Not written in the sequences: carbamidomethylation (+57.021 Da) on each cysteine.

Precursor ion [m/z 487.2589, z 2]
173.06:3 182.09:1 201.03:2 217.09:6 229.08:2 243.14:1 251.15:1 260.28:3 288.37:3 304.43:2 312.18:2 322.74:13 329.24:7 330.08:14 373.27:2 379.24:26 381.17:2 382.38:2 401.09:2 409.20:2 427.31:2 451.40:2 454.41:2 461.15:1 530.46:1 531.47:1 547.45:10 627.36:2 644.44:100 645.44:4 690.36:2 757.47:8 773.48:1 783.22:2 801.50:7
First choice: TDLPAFRPG (firm, 99%)
Mods: none
Chemical formula: C44H68N12O13
Monoisotopic mass: 972.5029 Da
Precursor mass error: +0.4 ppm
Intensity explained: 81%
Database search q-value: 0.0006
Source protein: Large ribosomal subunit protein bL19 (rplS, O31742)
Residues: 15-23
Protein's organism: Bacillus subtilis
Measured neutral mass: 972.503 Da
Termini: one end was not made by the enzyme
Order not fixed by the main ion series: T1-D2, A5-F6, P8-G9
Explained peaks: 173.06: y2, 217.09: b2, 322.74: y6^2+, 329.24: y3, 330.08: b3, 379.24: y7^2+, 409.20: b4-H2O, 547.45: y5, 644.44: y6, 757.47: y7, 801.50: b7

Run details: This sample is of Bacillus subtilis subsp. subtilis str. 168 origin. The study looks for new ribosome rescue factors in Bacillus subtilis and identifies YlmH as a ribosome-associated quality control factor. Proteomics of anti-FLAG pull-downs (YlmH-FLAG, other tagged proteins and an untagged control) confirmed that YlmH co-purifies with 50S ribosomal subunit proteins. The sample: strain: 168; material: cells; medium: LB; extract: anti-FLAG affinity pull-down, in-gel tryptic digest. Peptides were generated by digestion with trypsin. MS/MS acquired on Q Exactive Plus. Expect fragment mass errors of up to 0.5 m/z.